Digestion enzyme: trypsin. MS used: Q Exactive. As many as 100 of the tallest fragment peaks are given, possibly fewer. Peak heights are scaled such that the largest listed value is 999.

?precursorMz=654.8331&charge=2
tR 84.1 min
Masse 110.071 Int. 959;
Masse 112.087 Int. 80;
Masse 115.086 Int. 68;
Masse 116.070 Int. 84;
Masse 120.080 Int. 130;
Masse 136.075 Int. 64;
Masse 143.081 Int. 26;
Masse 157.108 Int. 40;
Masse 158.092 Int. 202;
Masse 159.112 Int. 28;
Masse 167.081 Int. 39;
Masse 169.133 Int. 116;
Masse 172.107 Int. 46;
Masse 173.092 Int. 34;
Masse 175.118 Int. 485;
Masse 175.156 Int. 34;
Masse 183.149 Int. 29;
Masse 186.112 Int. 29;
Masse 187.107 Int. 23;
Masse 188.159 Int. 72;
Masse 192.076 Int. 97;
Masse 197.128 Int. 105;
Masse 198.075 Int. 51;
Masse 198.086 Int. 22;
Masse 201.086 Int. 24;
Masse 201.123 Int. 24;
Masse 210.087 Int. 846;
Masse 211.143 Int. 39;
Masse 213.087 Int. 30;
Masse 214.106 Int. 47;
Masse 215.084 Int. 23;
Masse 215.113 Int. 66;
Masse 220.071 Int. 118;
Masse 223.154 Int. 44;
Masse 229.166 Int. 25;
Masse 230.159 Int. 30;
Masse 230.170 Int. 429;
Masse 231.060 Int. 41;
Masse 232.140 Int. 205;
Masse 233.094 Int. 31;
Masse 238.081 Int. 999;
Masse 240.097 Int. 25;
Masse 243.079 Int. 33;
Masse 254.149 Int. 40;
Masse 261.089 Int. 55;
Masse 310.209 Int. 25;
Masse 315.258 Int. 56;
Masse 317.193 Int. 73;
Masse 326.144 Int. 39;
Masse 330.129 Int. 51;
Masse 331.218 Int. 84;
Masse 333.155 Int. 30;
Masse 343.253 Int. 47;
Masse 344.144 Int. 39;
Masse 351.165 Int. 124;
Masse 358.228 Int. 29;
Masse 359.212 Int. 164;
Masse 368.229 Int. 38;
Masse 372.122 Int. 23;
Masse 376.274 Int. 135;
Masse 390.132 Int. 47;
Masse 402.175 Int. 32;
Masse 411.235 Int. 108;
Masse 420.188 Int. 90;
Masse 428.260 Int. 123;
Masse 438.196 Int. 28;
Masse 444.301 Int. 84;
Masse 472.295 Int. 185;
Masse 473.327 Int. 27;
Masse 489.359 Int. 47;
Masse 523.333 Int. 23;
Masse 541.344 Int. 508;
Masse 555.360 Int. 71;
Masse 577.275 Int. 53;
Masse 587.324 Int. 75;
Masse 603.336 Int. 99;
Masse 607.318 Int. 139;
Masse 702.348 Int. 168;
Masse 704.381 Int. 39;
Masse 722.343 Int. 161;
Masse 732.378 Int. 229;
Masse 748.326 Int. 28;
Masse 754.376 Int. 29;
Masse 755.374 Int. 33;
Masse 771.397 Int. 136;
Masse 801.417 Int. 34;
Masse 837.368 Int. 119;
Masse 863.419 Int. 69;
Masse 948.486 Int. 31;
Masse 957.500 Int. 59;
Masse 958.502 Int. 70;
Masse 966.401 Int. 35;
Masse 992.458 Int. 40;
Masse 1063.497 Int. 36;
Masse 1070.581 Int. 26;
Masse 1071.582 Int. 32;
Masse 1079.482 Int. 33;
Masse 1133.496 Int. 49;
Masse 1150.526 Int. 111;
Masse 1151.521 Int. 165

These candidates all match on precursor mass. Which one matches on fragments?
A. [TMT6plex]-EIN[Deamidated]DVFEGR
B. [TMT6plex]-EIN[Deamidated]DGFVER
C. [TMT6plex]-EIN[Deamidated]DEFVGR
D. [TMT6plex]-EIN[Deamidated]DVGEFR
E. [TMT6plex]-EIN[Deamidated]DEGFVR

[TMT6plex]-EIN[Deamidated]DVFEGR, listed as A. Matched b and y ion counts: 11 for A, 8 for B, 9 for C, 9 for D and 8 for E.

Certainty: highly likely, 95%
Peak annotations:
112.087	immonium R-NH3
120.080	immonium F
157.108	y(1)-H2O
158.092	y(1)-NH3
175.118	y(1)
215.113	y(2)-NH3
230.170	tag ion
232.140	y(2)
330.129	int N[Deamidated]DV
331.218	a(1)
344.144	int IN[Deamidated]D
359.212	b(1)
444.301	a(2)
472.295	b(2)
587.324	b(3)
607.318	y(5)
702.348	b(4)
722.343	y(6)
801.417	b(5)
837.368	y(7)
948.486	b(6)
Likely interfering peptide: [TMT6plex]-LEMEMEAAR (2+, m/z 654.83): y(3) 317.193, y(5) 577.275, b(3) 603.336, b(4) 732.378, b(5) 863.419, y(8) 966.401, b(6) 992.458, b(7) 1063.497